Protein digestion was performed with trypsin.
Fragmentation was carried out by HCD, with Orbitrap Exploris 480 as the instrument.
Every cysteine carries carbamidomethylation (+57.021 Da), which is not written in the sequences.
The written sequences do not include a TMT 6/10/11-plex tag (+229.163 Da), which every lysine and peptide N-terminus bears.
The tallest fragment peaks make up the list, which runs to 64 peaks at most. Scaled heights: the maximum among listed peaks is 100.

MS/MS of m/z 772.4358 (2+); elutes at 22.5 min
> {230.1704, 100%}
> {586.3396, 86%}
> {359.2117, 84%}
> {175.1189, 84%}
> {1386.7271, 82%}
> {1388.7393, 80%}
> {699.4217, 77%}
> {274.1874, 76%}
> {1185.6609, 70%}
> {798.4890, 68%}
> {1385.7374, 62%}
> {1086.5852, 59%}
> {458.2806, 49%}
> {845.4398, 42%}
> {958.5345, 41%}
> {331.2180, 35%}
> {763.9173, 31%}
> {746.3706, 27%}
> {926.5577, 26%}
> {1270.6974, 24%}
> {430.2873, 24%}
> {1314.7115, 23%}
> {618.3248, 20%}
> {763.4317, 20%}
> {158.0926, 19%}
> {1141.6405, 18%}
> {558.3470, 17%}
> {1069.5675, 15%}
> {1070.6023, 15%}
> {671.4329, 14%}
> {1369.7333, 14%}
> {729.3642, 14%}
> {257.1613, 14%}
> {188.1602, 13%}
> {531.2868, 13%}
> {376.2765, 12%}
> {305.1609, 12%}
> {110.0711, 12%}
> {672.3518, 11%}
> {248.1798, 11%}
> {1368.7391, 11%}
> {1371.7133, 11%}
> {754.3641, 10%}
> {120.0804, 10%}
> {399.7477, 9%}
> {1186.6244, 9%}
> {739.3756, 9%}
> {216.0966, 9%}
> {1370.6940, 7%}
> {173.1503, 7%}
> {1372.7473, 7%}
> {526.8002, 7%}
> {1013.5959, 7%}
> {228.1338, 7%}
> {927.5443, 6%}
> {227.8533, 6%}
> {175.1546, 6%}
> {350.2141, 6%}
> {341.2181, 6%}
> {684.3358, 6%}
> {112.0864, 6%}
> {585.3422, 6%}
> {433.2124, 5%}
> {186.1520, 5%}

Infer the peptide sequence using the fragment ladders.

The precursor appears at m/z 772.4358 with charge 2+; its neutral mass is 1542.857 Da.

Reading from the C-terminal end, the y series starts at water plus a proton (19.018):
y1 175.1189: +156.1011 = R
y2 274.1874: +99.0685 = V
y 531.2868: +257.0994 = a gap consistent with A + W, or C(+57.02) + P, or E + Q
y 618.3248: +87.0380 = S
y 746.3706: +128.0458 = Q
y 845.4398: +99.0692 = V
y 958.5345: +113.0947 = L/I
y 1086.5852: +128.0507 = Q
y 1185.6609: +99.0757 = V
Going from the last y ion to the whole peptide (MH+): 358.20 = a mass that would fit E, after taking off the terminal +229.16

In the b series, reading runs from the N-terminus and begins at a proton (1.007):
b1 359.2117: +358.2044 = a mass that would fit E, after taking off the terminal +229.16
b2 458.2806: +99.0689 = V
b3 586.3396: +128.0590 = Q
b4 699.4217: +113.0821 = L/I
b5 798.4890: +99.0673 = V
b6 926.5577: +128.0687 = Q
b7 1013.5959: +87.0382 = S
b8 1070.6023: +57.0064 = G
b9 1141.6405: +71.0382 = A
b10 1270.6974: +129.0569 = E
From the final b ion to the full peptide (MH+, water subtracted): 255.16 = a gap consistent with R + V

Reading, N- to C-terminus: {358.2044}VQLVQSGAEVR (unresolved stretches are given as masses). Each L may be isoleucine.

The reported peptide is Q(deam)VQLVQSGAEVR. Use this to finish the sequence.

(tmt)-Q(deam) accounts for the 358.2044 gap (calc. 358.206).
Its calculated mass is 1542.857 Da, and the precursor gives 1542.857.

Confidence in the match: 0.99
Matched peaks:
| m/z | ion |
|---|---|
| 112.0864 | immonium R-NH3 |
| 158.0926 | y1-NH3+ |
| 175.1189 | y1+ |
| 216.0966 | int(QS) |
| 228.1338 | int(VQ) |
| 230.1704 | cleaved tag |
| 257.1613 | y2-NH3+ |
| 274.1874 | y2+ |
| 331.2180 | a1+ |
| 341.2181 | int(VQL) |
| 359.2117 | b1+ |
| 430.2873 | a2+ |
| 458.2806 | b2+ |
| 531.2868 | y5+ |
| 558.3470 | a3+ |
| 586.3396 | b3+ |
| 618.3248 | y6+ |
| 671.4329 | a4+ |
| 699.4217 | b4+ |
| 729.3642 | y7-NH3+ |
| 746.3706 | y7+ |
| 763.4317 | precursor-H2O++ |
| 763.9173 | precursor-NH3++ |
| 798.4890 | b5+ |
| 845.4398 | y8+ |
| 926.5577 | b6+ |
| 958.5345 | y9+ |
| 1013.5959 | b7+ |
| 1069.5675 | y10-NH3+ |
| 1070.6023 | b8+ |
| 1086.5852 | y10+ |
| 1141.6405 | b9+ |
| 1185.6609 | y11+ |
| 1270.6974 | b10+ |
| 1369.7333 | b11+ |